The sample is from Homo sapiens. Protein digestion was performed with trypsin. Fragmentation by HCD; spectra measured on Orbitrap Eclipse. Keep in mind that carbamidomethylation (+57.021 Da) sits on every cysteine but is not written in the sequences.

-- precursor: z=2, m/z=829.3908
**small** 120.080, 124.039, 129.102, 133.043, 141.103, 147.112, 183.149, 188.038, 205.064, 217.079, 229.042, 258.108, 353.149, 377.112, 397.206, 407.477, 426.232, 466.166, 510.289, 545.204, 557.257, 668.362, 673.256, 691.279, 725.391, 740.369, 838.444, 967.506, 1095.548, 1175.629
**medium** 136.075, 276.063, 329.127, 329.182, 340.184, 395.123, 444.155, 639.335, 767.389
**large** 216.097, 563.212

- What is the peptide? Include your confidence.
  SQLPLEGLEQPACDT (99%)

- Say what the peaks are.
  133.043 (imm C(cam)) | 216.097 (b2) | 217.079 (y2-H2O) | 258.108 (internal EQ) | 276.063 (internal CD) | 329.127 (internal PAC) | 329.182 (b3) | 340.184 (internal PLE) | 377.112 (y3-H2O) | 395.123 (y3) | 397.206 (internal PLEG) | 426.232 (b4) | 444.155 (internal PACD) | 466.166 (y4) | 510.289 (internal PLEGL) | 545.204 (y5-H2O) | 563.212 (y5) | 639.335 (internal PLEGLE) | 668.362 (b6) | 673.256 (y6-H2O) | 691.279 (y6) | 725.391 (b7) | 967.506 (b9) | 1095.548 (b10)

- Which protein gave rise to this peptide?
  Serine/threonine-protein kinase MRCK beta (CDC42BPB, Q9Y5S2), residues 1697 to 1711.

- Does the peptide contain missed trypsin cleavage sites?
  None.

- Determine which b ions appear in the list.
  b2, b3, b4, b6, b7, b9 and b10.

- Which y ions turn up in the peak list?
  y3, y4, y5 and y6.